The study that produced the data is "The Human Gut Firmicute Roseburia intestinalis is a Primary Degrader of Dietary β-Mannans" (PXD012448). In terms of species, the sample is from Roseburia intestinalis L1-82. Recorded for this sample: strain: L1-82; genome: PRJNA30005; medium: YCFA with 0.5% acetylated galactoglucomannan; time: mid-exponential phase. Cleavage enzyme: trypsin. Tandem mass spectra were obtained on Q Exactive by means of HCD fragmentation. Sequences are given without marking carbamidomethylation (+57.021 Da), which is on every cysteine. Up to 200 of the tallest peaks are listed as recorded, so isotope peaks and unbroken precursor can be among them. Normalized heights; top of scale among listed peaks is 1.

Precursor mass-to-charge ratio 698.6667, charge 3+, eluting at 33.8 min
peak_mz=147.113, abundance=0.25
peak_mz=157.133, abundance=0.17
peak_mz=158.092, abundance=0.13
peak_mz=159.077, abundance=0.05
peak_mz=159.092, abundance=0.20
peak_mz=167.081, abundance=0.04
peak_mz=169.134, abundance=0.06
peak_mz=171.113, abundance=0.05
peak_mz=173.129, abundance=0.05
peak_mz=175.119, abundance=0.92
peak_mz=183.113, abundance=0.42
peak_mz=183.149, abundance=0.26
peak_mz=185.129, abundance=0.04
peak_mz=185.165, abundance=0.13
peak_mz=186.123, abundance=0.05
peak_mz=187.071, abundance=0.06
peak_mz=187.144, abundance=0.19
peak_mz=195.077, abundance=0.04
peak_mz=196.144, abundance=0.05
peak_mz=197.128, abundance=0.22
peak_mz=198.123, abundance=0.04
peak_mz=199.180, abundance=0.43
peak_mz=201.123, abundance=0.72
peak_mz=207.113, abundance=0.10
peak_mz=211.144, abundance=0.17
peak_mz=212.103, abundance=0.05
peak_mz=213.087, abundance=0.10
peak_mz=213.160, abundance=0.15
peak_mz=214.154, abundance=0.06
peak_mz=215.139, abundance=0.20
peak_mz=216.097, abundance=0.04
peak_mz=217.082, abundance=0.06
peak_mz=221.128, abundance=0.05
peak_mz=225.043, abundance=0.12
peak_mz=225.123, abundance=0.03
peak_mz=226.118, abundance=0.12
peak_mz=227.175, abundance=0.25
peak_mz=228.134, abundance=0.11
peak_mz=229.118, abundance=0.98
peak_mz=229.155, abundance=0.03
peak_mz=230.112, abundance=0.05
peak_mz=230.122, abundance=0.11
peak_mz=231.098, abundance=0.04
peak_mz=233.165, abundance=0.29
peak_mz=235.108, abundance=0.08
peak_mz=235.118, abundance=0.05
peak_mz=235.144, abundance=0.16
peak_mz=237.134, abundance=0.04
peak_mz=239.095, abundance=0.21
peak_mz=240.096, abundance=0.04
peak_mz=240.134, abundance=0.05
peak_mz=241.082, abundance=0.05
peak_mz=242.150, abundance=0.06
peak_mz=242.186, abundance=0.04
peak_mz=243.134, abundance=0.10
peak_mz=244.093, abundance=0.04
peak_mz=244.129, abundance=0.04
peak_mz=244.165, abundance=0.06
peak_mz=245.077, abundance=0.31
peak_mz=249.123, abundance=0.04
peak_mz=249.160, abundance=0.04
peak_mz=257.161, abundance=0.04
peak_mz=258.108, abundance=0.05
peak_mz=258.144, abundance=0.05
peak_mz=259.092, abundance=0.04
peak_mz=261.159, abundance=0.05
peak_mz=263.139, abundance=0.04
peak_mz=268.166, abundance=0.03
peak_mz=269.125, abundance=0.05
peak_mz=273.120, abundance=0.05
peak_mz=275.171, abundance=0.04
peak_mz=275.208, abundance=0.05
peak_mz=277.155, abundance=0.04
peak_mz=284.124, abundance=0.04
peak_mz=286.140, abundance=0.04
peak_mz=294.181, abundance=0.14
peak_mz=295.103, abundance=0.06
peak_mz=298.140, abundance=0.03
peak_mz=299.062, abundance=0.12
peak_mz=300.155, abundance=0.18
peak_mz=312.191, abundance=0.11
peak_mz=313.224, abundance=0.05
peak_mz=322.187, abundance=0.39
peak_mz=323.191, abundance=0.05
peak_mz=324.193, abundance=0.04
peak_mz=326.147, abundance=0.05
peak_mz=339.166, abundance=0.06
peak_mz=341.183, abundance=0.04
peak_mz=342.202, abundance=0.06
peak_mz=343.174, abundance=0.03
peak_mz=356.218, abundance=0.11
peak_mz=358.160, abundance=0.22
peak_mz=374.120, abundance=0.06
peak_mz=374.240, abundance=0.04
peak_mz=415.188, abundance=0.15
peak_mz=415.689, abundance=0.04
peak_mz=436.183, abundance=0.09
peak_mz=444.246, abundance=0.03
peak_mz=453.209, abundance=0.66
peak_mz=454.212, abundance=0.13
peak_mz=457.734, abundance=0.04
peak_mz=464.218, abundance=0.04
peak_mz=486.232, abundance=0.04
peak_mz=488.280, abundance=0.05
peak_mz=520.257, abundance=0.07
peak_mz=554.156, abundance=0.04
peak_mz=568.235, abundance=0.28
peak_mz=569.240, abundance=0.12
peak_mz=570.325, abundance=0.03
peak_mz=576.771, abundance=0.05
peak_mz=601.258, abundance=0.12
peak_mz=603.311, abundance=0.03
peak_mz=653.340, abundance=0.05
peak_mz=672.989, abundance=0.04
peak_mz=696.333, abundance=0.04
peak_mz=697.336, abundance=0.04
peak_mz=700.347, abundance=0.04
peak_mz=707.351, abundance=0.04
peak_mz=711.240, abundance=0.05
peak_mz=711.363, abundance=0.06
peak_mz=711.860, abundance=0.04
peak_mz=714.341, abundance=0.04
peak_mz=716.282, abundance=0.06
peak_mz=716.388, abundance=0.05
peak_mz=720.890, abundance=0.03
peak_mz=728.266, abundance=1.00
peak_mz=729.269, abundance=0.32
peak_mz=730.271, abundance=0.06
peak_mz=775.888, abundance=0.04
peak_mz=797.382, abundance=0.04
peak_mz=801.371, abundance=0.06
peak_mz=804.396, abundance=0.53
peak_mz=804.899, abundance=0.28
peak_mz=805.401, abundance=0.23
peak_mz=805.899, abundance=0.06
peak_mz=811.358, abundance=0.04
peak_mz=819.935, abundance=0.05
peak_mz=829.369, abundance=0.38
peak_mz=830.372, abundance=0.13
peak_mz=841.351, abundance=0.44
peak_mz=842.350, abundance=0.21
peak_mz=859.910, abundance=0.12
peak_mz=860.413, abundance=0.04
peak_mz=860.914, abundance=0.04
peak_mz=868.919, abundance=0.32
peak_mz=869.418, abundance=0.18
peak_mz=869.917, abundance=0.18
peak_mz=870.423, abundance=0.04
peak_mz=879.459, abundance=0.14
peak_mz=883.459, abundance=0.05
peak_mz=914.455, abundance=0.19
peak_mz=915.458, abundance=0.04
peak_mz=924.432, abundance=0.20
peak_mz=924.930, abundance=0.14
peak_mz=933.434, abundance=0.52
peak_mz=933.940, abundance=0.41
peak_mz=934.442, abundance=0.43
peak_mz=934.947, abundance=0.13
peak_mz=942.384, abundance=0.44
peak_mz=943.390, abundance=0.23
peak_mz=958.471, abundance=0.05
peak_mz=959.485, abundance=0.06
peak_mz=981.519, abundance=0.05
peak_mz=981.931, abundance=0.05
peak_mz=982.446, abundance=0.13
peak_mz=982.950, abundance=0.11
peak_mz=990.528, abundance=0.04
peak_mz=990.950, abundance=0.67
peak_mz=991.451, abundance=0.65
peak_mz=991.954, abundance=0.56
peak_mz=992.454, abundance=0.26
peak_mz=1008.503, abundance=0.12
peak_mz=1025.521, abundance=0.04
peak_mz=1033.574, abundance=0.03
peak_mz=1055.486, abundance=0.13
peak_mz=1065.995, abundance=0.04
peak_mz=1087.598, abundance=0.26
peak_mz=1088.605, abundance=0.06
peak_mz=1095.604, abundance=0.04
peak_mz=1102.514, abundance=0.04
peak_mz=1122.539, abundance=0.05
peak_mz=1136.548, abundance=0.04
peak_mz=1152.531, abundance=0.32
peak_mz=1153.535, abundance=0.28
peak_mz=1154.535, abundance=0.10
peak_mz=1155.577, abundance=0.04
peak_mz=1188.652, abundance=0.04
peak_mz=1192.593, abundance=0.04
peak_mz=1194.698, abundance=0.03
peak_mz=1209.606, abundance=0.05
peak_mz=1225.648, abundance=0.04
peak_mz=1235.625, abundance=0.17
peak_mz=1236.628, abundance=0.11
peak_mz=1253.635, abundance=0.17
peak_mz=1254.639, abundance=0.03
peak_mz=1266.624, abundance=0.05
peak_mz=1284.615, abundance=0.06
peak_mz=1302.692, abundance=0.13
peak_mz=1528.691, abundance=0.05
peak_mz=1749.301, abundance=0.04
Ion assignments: 175.119 is y(1) +R, 453.209 is y(3) +YD, 568.235 is y(4) +D, 728.266 is y(5) +C, 841.351 is y(6) +I, 1055.486 is y(8) +LT, 1152.531 is y(9) +P, 576.771 is y(9)^2+, 711.363 is y(11)^2+ +RI, 775.888 is y(12)^2+ +E, 804.396 is y(13)^2+ +G, 868.919 is y(14)^2+ +E, 933.434 is y(15)^2+ +E, 990.950 is y(16)^2+ +D, 229.118 is b(2) +ID, 358.160 is b(3) +E, 829.369 is b(7), 415.188 is b(7)^2+, 520.257 is b(9)^2+ +IP, 1253.635 is b(11) +LT, 158.092 is y(1)-NH3, 273.120 is y(2)-NH3, 436.183 is y(3)-NH3, 711.240 is y(5)-NH3, 859.910 is y(14)-H2O^2+, 982.446 is y(16)-NH3^2+, 811.358 is b(7)-H2O, 1235.625 is b(11)-H2O, 201.123 is a(2), 801.371 is a(7), 1225.648 is a(11), 159.077 is int(EG-CO), 183.149 is int(IP-CO), 187.071 is int(EG), 187.144 is int(LT-CO), 197.128 is int(LT-H2O), 211.144 is int(IP), 215.139 is int(LT), 217.082 is int(DE-CO), 231.098 is int(EE-CO), 241.082 is int(EE-H2O), 245.077 is int(DE), 259.092 is int(EE), 294.181 is int(PLT-H2O), 312.191 is int(PLT), 343.174 is int(GER), 374.120 is int(DEE), 554.156 is int(CDYD), 230.122 is b(2) M+1, 415.689 is b(7)^2+ M+1, 454.212 is y(3) M+1, 569.240 is y(4) M+1, 711.860 is y(11)^2+ M+1, 729.269 is y(5) M+1, 730.271 is y(5) M+2, 804.899 is y(13)^2+ M+1, 805.401 is y(13)^2+ M+2, 805.899 is y(13)^2+ M+3, 830.372 is b(7) M+1, 842.350 is y(6) M+1, 860.413 is y(14)-H2O^2+ M+1, 860.914 is y(14)-H2O^2+ M+2, 869.418 is y(14)^2+ M+1, 869.917 is y(14)^2+ M+2, 870.423 is y(14)^2+ M+3, 933.940 is y(15)^2+ M+1, 934.442 is y(15)^2+ M+2, 934.947 is y(15)^2+ M+3, 982.950 is y(16)-NH3^2+ M+1, 991.451 is y(16)^2+ M+1, 991.954 is y(16)^2+ M+2, 992.454 is y(16)^2+ M+3, 1153.535 is y(9) M+1, 1154.535 is y(9) M+2, 1236.628 is b(11)-H2O M+1, 1254.639 is b(11) M+1
Suggested sequence: IDEEGERIPLTICDYDR (confidence 99%)
Modified residues: only the fixed ones | Formula: C88H140N24O33S | Explained intensity: 62% | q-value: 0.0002 | Measured neutral mass: 2092.978 Da